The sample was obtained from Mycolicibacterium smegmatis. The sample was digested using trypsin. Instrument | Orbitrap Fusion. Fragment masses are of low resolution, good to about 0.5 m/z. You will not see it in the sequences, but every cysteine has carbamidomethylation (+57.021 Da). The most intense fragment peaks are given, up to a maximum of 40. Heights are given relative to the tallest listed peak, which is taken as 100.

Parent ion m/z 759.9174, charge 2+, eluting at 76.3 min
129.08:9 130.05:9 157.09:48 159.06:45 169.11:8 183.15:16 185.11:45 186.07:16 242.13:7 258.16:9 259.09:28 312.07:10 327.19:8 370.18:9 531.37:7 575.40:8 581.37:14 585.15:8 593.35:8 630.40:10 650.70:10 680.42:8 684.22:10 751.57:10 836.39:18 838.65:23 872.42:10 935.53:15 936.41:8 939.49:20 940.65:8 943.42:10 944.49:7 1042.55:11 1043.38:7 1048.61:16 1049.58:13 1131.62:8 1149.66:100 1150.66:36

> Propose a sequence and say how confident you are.
ALGQPLTSAVATFSR, 99%

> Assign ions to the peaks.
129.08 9 ?
130.05 9 ?
157.09 48 a2
159.06 45 ?
169.11 8 ?
183.15 16 ?
185.11 45 b2
186.07 16 ?
242.13 7 b3
258.16 9 ?
259.09 28 ?
312.07 10 ?
327.19 8 ?
370.18 9 b4
531.37 7 ?
575.40 8 y11++
581.37 14 y5
585.15 8 ?
593.35 8 ?
630.40 10 y12-H2O++
650.70 10 ?
680.42 8 y6
684.22 10 ?
751.57 10 ?
836.39 18 ?
838.65 23 y8
872.42 10 ?
935.53 15 ?
936.41 8 ?
939.49 20 y9
940.65 8 y9 iso1
943.42 10 ?
944.49 7 ?
1042.55 11 ?
1043.38 7 ?
1048.61 16 ?
1049.58 13 ?
1131.62 8 y11-H2O
1149.66 100 y11
1150.66 36 y11 iso1

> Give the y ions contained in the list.
y5, y6, y8, y9 and y11.

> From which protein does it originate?
Anthranilate synthase component 1 (trpE, A0QX93), residues 223 to 237.

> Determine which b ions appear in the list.
b2, b3 and b4.

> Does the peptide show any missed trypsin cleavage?
Zero missed sites.